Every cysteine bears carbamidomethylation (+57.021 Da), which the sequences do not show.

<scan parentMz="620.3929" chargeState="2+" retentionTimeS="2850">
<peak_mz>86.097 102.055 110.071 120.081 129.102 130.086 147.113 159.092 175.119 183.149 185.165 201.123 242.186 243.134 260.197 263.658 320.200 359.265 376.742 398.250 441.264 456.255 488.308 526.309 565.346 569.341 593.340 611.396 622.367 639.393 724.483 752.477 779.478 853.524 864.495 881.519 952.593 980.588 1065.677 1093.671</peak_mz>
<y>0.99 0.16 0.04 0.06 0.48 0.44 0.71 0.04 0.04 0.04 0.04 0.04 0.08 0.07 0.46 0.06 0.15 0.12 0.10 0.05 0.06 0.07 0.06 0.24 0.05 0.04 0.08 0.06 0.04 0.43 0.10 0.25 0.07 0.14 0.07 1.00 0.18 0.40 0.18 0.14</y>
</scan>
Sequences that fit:
  RLQQLIEVLK: 0.99
Modifications: none; Error: +0.2 ppm; Explained intensity: 91%; Bond coverage: 7 of 9; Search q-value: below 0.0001; From protein: Acrosin (JEQ12_015287, A0A836D4Z8); Order taken from the database: R1-Q3
Explained peaks: 147.113: y1, 260.197: y2, 359.265: y3, 488.308: y4, 398.250: b3, 526.309: b4, 639.393: b5, 320.200: b5 2+, 752.477: b6, 376.742: b6 2+, 881.519: b7, 441.264: b7 2+, 980.588: b8, 1093.671: b9, 129.102: y1-H2O, 130.086: y1-NH3, 242.186: y2-H2O, 622.367: b5-NH3, 864.495: b7-NH3, 611.396: a5, 724.483: a6, 853.524: a7, 952.593: a8, 1065.677: a9, 243.134: internal IE, 86.097: L/I immonium, 102.055: E immonium
Further peaks fit a co-eluting peptide: ERPPLPPCEPILPSPR, charge 3, m/z 619.00; its peaks: 175.119: y1, 456.255: y4, 569.341: y5, 593.340: b5, 779.478: y7

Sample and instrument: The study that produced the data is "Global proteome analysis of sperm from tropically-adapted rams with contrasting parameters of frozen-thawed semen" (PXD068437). Sample from Ovis aries. Label-free shotgun proteomics of sperm from tropically adapted hair rams classified as high or low semen freezability based on the loss of post-thaw motility. Each ram contributed two pooled sperm samples, from odd- and even-numbered collection days, each run in technical duplicate. The aim was to find proteins linked to sperm cryotolerance. Recorded for this sample: strain: hair sheep. The peptides result from digestion with trypsin. Instrument: Q Exactive Plus.